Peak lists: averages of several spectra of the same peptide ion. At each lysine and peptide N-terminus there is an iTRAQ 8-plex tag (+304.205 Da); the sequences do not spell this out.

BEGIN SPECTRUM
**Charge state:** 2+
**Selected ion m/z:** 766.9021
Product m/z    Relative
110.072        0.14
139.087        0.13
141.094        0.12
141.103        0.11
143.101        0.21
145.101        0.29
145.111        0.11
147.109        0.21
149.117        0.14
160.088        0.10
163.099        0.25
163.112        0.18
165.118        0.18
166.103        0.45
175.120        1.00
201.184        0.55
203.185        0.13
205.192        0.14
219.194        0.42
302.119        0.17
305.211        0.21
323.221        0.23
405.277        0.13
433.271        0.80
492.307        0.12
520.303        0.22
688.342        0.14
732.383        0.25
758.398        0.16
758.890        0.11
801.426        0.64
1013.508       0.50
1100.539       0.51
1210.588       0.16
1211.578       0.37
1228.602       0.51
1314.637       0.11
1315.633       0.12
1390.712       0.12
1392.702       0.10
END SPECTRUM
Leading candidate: QSPDINQGVDR (prob. 99%)
Modifications: only the fixed ones
Calculated mass: 1531.7897 Da
Bond coverage: 5 of 10
Protein: S-adenosylmethionine synthase (metK, P0A817)
Order taken from the database: P3-D4, N6-D10
What each peak is: 175.120 -> y1; 305.211 -> tag ion; 405.277 -> a1; 433.271 -> b1; 492.307 -> a2; 520.303 -> b2; 688.342 -> y6; 732.383 -> b4; 758.398 -> prec-NH3^2; 758.890 -> prec-NH3^2 M+1; 801.426 -> y7; 1013.508 -> y9; 1100.539 -> y10

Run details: Taxon: Escherichia coli. Which fragmentation method? HCD.